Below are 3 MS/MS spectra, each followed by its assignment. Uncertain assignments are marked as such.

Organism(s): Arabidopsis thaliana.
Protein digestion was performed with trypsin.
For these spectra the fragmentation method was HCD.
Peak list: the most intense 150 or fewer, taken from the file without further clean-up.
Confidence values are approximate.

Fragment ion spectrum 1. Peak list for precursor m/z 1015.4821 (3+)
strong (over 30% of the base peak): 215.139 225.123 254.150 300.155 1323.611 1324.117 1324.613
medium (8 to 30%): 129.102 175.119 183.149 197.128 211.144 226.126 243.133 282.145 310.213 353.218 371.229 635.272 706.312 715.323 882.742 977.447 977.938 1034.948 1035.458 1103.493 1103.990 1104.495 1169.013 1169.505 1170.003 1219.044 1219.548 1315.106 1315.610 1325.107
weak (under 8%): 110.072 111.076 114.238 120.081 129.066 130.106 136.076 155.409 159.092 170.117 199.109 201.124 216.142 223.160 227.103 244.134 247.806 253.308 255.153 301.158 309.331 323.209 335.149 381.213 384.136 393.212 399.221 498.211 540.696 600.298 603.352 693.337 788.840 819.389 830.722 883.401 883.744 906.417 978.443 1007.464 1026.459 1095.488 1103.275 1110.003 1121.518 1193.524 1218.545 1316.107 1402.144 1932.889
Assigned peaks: no ion series assigned
Peptide call: none found

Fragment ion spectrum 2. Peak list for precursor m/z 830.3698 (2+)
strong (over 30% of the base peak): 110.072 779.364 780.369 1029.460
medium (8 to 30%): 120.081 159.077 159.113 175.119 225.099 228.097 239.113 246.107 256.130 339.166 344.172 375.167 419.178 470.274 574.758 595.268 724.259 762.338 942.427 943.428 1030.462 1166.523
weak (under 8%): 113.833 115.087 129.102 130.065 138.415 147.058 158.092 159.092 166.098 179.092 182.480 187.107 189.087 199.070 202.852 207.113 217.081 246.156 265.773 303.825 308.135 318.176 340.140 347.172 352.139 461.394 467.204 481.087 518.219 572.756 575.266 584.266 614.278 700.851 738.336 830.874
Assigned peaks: 175.119: y1; 779.364: y5; 942.427: y6; 1029.460: y7; 1166.523: y8; 159.077: b2; 246.107: b3; 158.092: y1-NH3; 344.172: y2-NH3; 518.219: y3-NH3; 762.338: y5-NH3; 574.758: y8-H2O 2+; 228.097: b3-H2O; 375.167: b4-H2O; 225.099: internal HS; 239.113: internal TH; 419.178: internal PFC(+71.04); 110.072: imm H; 120.081: imm F; 159.092: imm W; 780.369: y5 isotope; 943.428: y6 isotope; 1030.462: y7 isotope
Peptide call: TGSFTHSYPFC(+71.04)WR
Match probability: 75%

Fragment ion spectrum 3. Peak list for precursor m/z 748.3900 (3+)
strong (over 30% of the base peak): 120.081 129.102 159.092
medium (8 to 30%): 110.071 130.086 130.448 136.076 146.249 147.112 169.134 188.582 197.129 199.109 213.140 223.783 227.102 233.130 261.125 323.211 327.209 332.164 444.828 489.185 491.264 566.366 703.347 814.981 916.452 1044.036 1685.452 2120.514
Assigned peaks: 147.112: y1; 491.264: y4; 703.347: y6; 916.452: y8; 261.125: b2; 332.164: b3; 129.102: y1-H2O; 130.086: y1-NH3; 197.129: b2-CH4SO; 233.130: a2; 159.092: imm W
Peptide call: M(+15.99)LAVLEQNILWVNPDC(+71.04)GLK
Match probability: 40%